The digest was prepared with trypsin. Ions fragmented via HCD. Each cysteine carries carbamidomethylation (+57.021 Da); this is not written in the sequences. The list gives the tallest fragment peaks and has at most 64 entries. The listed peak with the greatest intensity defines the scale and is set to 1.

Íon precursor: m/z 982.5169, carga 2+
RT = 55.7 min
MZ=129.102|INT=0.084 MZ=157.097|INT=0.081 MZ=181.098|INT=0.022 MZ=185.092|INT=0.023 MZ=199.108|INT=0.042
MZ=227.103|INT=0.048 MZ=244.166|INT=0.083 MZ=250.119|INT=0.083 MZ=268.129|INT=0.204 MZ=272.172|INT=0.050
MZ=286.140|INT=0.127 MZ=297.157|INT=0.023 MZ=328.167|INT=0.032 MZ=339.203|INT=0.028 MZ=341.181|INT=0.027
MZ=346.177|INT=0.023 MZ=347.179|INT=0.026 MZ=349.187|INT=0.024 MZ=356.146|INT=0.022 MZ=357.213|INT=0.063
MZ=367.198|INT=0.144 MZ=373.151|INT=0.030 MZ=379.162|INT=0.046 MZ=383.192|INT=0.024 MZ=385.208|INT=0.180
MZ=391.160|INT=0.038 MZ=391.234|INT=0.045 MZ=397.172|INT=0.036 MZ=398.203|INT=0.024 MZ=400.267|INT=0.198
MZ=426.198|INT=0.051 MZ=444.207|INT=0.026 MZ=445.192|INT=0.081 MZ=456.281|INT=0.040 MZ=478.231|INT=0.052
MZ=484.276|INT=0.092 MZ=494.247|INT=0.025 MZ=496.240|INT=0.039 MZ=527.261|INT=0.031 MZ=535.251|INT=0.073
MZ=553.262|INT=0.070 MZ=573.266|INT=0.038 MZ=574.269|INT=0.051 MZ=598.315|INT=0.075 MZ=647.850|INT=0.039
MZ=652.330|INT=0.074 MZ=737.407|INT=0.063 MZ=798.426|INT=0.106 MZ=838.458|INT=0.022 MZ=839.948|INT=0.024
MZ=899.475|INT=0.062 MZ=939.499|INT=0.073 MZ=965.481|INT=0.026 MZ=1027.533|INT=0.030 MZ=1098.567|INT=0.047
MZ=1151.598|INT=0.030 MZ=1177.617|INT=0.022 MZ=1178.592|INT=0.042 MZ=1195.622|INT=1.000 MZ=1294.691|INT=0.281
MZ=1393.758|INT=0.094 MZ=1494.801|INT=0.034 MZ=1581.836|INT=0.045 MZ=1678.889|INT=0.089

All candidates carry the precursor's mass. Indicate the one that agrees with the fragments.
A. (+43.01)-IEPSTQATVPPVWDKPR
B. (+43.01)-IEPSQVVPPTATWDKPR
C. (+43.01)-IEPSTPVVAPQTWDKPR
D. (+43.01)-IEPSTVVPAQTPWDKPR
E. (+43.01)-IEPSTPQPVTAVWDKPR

Selected: D, (+43.01)-IEPSTVVPAQTPWDKPR.

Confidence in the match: 0.99
Fragment matches: y(2) (272.172) | y(3) (400.267) | y(6) (798.426) | y(7) (899.475) | y(8) (1027.533) | y(9) (1098.567) | y(10) (1195.622) | y(10)^2+ (598.315) | y(11) (1294.691) | y(11)^2+ (647.850) | y(12) (1393.758) | y(13) (1494.801) | y(14) (1581.836) | y(15) (1678.889) | y(15)^2+ (839.948) | b(1) (157.097) | b(2) (286.140) | b(3) (383.192) | y(10)-18 (1177.617) | y(10)-17 (1178.592) | b(2)-18 (268.129) | b(5)-18 (553.262) | b(6)-18 (652.330) | a(1) (129.102) | int(TP-18) (181.098) | int(PS) (185.092) | int(TP) (199.108) | int(EP) (227.103) | int(PAQ) (297.157) | int(DKP) (341.181) | int(PSTV) (385.208) | int(PAQT) (398.203) | int(PSTVV) (484.276) | int(PWDK) (527.261)